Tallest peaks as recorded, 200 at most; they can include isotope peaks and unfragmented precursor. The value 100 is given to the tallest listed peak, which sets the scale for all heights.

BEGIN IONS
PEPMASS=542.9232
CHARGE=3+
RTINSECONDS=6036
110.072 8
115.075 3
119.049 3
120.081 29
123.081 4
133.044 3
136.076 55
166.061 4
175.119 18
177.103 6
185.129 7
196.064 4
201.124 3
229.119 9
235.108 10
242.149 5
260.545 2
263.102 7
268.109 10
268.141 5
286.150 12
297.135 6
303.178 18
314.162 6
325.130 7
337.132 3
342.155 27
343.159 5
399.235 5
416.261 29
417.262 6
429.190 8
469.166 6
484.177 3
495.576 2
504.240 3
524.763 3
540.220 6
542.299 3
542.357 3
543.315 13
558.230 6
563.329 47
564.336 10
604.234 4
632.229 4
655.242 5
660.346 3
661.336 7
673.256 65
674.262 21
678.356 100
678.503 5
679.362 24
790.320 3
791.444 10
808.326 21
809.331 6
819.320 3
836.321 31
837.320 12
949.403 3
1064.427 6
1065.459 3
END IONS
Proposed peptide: [+57.0215]-FHSEDYIDFLQR
Confidence: possible
Close rivals: FH[+57.0215]SEDYIDFLQR [unlikely]
The site of the modification is ambiguous.
Observed mass: 1625.748 Da
Peak assignments under the best match:
imm H: 110.072
imm F: 120.081
imm Y: 136.076
y1: 175.119
a1: 177.103
internal ID-CO: 201.124
internal ID: 229.119
internal DF-CO: 235.108
internal LQ: 242.149
internal DF: 263.102
y2-NH3: 286.150
y2: 303.178
a2: 314.162
b5++: 337.132
b2: 342.155
b2 iso1: 343.159
y3-NH3: 399.235
y3: 416.261
y3 iso1: 417.262
b3: 429.190
internal HSED: 469.166
b4-H2O: 540.220
b4: 558.230
y4: 563.329
y4 iso1: 564.336
b5-H2O: 655.242
y5-H2O: 660.346
y5-NH3: 661.336
b5: 673.256
b5 iso1: 674.262
y5: 678.356
y5 iso1: 679.362
y6: 791.444
a6: 808.326
a6 iso1: 809.331
b6: 836.321
b6 iso1: 837.320
b7: 949.403
b8: 1064.427

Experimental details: Sample: Mus musculus. Experimental condition: strain: Flp-In T-REx 293; material: cells; genotype: TBLR1 knockout; treatment: bait: wild-type TBLR1-mCherry. The sample was digested using trypsin. For these spectra the fragmentation method was HCD.